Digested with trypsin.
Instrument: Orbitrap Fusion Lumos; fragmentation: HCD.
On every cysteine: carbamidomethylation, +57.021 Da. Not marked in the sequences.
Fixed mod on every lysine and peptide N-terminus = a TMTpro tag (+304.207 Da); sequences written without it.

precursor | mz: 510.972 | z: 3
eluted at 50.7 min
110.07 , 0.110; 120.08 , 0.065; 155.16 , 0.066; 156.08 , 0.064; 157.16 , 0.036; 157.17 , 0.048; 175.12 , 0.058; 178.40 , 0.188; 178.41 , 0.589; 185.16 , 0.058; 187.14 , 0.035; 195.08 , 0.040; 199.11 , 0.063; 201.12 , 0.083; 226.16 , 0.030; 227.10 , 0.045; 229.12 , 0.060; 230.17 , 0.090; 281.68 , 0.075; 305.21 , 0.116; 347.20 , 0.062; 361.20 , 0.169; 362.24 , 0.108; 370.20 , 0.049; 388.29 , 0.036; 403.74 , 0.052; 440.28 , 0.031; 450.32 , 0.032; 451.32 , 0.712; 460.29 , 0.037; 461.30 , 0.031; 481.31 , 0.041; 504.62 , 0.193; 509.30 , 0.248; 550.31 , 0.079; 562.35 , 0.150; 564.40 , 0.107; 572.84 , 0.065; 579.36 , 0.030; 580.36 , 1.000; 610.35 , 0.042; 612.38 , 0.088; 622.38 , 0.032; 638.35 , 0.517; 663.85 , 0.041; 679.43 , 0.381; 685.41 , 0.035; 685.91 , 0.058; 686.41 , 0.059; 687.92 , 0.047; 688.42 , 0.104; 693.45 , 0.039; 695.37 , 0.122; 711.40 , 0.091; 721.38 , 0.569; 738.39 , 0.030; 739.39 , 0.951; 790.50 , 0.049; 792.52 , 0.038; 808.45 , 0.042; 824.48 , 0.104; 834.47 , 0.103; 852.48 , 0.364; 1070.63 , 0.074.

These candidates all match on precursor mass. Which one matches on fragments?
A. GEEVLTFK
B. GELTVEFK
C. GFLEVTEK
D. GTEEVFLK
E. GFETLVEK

Answer E: GFETLVEK.

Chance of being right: 99%
Interpreted peaks: y(1)+ (451.32), y(1)++ (226.16), y(2)+ (580.36), y(3)+ (679.43), y(4)+ (792.52), b(1)+ (362.24), b(2)+ (509.30), b(3)+ (638.35), b(4)+ (739.39), b(5)+ (852.48), y(2)-H2O+ (562.35), y(2)-H2O++ (281.68), b(4)-H2O+ (721.38), b(5)-H2O+ (834.47), a(2)+ (481.31), a(3)+ (610.35), a(4)+ (711.40), a(5)+ (824.48), VE-CO internal (201.12), VE internal (229.12), imm(F) (120.08), cleaved tag (305.21)